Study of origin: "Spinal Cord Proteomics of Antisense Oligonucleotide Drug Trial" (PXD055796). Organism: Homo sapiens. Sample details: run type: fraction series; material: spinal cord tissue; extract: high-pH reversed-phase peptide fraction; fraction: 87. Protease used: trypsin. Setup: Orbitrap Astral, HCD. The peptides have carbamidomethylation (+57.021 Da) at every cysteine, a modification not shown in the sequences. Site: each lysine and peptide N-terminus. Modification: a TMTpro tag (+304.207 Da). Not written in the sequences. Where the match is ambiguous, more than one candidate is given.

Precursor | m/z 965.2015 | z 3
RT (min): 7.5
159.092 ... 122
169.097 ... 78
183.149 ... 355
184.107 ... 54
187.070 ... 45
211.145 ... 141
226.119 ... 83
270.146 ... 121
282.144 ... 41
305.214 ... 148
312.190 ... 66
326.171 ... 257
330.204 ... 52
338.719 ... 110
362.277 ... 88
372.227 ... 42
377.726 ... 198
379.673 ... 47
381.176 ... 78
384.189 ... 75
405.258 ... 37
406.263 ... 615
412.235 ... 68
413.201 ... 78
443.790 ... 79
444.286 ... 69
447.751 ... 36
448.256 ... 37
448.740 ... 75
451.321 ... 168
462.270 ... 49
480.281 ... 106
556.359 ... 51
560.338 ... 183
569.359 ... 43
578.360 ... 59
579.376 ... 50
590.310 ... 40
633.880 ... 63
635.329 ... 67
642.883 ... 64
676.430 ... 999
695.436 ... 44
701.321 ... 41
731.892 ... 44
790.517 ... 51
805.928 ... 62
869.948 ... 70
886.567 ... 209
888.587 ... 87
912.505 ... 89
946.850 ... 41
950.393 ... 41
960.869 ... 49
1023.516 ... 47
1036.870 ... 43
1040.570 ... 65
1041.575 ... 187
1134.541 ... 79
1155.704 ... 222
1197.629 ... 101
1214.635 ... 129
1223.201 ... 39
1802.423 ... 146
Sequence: TPGPPSAQSSPIDAQPATPLPQK
Conf.: very likely
Also possible: none found
PTMs: only the fixed ones | Precursor mass error: -0.5 ppm | Share of listed intensity explained: 66% | Cleavages seen: 10 of 22 | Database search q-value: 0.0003 | Species: Homo sapiens | Observed mass: 2892.583 Da
Identified fragments: int(PA) = 169.10, int(PI-CO) = 183.15, int(DA) = 187.07, int(PI) = 211.15, int(QP) = 226.12, int(PAT) = 270.15, int(PPS) = 282.14, whole tag = 305.21, int(TPL) = 312.19, int(PID) = 326.17, y3-NH3^2 = 330.20, y3^2 = 338.72, int(PSAQ) = 384.19, b1 = 406.26, int(SPID) = 413.20, y5^2 = 443.79, y1 = 451.32, int(PATPL) = 480.28, b3 = 560.34, y8-H2O^2 = 569.36, y8^2 = 578.36, y2 = 579.38, y9-NH3^2 = 633.88, y3 = 676.43, y5 = 886.57, b7 = 912.51, b8 = 1040.57, y8 = 1155.70, b10 = 1214.64